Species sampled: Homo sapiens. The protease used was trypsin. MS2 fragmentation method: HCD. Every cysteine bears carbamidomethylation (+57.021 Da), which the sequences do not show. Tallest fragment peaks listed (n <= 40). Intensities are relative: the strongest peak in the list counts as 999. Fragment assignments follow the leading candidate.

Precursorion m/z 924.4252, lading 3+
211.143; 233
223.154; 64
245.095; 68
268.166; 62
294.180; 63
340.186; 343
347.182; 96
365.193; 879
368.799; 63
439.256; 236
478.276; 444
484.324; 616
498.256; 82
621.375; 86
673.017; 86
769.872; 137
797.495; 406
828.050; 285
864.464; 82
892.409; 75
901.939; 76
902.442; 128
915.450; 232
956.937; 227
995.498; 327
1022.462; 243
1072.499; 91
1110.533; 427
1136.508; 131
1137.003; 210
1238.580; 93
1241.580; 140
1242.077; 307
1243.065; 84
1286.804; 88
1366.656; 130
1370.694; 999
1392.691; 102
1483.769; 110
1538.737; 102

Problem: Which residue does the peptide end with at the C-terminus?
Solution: Arginine [R].

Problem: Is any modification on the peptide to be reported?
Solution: Yes, it carries deamidation on N16.

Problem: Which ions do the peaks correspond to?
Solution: y(4)+ = 484.324; y(5)+ +H = 621.375; y(7)+ +EN = 864.464; y(8)+ +M = 995.498; y(8)++ = 498.256; y(9)+ +N(+0.98) = 1110.533; y(10)+ +Q = 1238.580; y(11)+ +Q = 1366.656; y(13)+ +TA = 1538.737; y(13)++ = 769.872; y(16)++ +MNE = 956.937; y(17)++ +M = 1022.462; y(19)++ +EV = 1136.508; y(21)++ +PI = 1241.580; y(21)+++ = 828.050; internal PIE = 340.186; internal PIEV = 439.256; y(19)++ iso1 = 1137.003; y(21)++ iso1 = 1242.077

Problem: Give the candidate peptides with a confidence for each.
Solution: SAMPIEVMMNETAQQN(+0.98)MENHPVIR [very strong]